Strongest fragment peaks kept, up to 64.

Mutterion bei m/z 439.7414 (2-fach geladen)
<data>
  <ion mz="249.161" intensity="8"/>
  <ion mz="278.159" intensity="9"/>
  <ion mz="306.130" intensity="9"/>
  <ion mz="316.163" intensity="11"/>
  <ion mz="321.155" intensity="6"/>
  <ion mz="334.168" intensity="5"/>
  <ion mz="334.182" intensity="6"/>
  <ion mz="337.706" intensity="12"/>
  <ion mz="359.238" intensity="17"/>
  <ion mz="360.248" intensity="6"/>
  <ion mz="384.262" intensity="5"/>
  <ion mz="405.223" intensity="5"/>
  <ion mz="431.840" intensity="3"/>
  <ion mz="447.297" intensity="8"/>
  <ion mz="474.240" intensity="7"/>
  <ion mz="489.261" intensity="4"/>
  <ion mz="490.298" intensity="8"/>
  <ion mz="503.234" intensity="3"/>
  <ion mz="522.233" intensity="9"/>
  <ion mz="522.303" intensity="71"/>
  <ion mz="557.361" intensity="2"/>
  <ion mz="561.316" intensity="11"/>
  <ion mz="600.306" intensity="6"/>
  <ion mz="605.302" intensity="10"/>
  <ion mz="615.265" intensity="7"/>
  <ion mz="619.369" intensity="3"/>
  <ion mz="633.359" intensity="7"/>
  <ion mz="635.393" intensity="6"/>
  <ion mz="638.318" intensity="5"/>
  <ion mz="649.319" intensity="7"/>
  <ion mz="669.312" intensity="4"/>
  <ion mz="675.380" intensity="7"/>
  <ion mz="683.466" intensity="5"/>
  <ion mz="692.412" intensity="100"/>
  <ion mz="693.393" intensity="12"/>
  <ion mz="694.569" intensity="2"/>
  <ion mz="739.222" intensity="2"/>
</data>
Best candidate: GEGLYIAR (secure, 99%)
Formula: C39H63N11O12; Calculated mass: 877.4658 Da; Taxon: Brucella abortus; Neutral mass: 877.468 Da
Identified fragments:
  692.412 y6
  522.303 y4
  359.238 y3
  675.380 y6-NH3
  635.393 y5

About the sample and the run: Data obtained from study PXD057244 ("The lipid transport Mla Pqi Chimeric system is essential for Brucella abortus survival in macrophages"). The sample material stems from Brucella abortus. The study characterises Mpc, a lipid transport complex with homology to the Mla and Pqi systems, in Brucella abortus, looking at its roles in envelope stress tolerance, macrophage survival and outer membrane vesicle lipid composition. This proteomics dataset is a Strep-tag pull-down of MpcA from a strain carrying chromosomal MpcA-StrepTag, used to identify its interaction partners. Sample details: material: cell lysate; extract: Strep-tag affinity pull-down of MpcA (MagStrep XT beads). The proteins were cleaved with trypsin. The spectra were recorded on timsTOF Pro.